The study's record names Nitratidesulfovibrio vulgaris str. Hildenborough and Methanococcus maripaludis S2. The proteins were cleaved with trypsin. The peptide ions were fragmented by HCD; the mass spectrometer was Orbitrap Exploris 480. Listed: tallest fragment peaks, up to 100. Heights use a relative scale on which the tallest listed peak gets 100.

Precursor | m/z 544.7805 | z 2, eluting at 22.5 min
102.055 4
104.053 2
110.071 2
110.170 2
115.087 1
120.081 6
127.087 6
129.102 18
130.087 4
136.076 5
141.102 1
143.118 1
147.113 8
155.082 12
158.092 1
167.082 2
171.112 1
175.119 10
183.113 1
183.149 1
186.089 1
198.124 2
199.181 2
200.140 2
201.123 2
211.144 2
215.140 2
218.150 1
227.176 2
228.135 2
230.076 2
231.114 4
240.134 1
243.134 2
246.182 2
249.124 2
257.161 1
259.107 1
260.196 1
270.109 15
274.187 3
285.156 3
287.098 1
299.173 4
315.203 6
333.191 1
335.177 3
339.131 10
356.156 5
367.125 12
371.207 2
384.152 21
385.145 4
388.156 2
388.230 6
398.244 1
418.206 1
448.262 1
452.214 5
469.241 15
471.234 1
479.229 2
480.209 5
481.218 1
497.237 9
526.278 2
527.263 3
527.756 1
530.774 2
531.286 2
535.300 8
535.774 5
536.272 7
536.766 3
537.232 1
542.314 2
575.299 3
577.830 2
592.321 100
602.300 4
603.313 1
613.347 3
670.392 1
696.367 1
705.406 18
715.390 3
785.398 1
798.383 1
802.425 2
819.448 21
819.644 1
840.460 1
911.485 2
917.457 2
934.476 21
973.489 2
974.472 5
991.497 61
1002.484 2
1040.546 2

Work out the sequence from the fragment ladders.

In neutral form, the 2+ precursor at m/z 544.7805 has a mass of 1087.546 Da.

y series | from C-terminus | start H2O + H+ (19.018):
y1 175.119: +156.101 = R
y2 274.187: +99.068 = V
y3 388.230: +114.043 = N
y4 535.300: +147.070 = F
y5 592.321: +57.021 = G
y6 705.406: +113.085 = L/I
y7 819.448: +114.042 = N
y8 934.476: +115.028 = D
y9 991.497: +57.021 = G
MH+ - last y ion: 97.06 = P

Reading from the N-terminal end, the b series starts at a proton (1.007):
b2 155.082: +154.075 = possibly G + P
b3 270.109: +115.027 = D
b4 384.152: +114.043 = N
b5 497.237: +113.085 = L/I

Spectrum assigned to PGDNIGFNVR (calc. 1087.541 Da). Telling L from I takes more than these masses.

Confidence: 99%
Peak assignments: 592.321: y5, 991.497: y9, 384.152: b4, 934.476: y8, 819.448: y7, 705.406: y6, 469.241: a5, 270.109: b3, 367.125: b4-NH3, 155.082: b2, 175.119: y1, 497.237: b5, 535.300: y4, 388.230: y3, 120.081: imm(F), 127.087: a2, 974.472: y9-NH3, 535.774: parent-H2O(2+), 480.209: b5-NH3, 356.156: a4, 285.156: int(NIG), 575.299: y5-NH3, 274.187: y2, 200.140: int(NI-CO), 802.425: y7-NH3, 917.457: y8-NH3, 371.207: y3-NH3, 230.076: int(DN), 228.135: int(NI), 479.229: b5-H2O, 973.489: y9-H2O, 143.118: int(IG-CO), 257.161: y2-NH3, 158.092: y1-NH3, 537.232: b6-NH3, 171.112: int(IG), 287.098: int(GDN), 418.206: int(GFNV)